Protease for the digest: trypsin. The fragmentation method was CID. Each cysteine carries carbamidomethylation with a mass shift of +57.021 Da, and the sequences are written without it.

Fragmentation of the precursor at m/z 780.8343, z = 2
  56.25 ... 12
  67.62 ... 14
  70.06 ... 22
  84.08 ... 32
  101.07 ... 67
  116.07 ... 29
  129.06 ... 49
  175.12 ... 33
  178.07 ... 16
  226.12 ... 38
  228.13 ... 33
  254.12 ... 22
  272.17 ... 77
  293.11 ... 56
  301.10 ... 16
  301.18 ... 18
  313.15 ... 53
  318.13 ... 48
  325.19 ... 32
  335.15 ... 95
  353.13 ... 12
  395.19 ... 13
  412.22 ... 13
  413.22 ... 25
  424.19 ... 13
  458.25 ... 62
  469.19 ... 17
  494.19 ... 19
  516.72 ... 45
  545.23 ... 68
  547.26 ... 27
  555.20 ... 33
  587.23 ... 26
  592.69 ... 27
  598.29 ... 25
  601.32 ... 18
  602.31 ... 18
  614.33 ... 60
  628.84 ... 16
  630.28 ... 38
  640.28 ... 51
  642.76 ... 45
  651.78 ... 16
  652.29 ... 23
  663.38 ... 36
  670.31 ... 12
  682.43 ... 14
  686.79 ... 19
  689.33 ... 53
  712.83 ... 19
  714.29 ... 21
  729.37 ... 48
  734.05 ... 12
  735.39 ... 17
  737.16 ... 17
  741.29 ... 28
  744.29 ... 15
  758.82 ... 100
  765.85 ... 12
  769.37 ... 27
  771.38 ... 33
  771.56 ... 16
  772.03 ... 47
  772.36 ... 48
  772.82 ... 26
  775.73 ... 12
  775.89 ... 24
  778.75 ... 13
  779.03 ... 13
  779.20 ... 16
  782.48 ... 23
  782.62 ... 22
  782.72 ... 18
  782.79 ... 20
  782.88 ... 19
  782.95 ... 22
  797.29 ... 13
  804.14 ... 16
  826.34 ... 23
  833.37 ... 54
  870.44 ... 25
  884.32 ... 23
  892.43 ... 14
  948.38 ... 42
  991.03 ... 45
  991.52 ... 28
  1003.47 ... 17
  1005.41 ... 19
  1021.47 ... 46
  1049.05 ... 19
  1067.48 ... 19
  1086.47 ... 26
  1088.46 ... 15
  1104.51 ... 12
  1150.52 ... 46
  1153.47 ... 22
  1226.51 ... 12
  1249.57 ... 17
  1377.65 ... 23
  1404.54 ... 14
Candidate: no peptide assigned
Observed mass: 1559.654 Da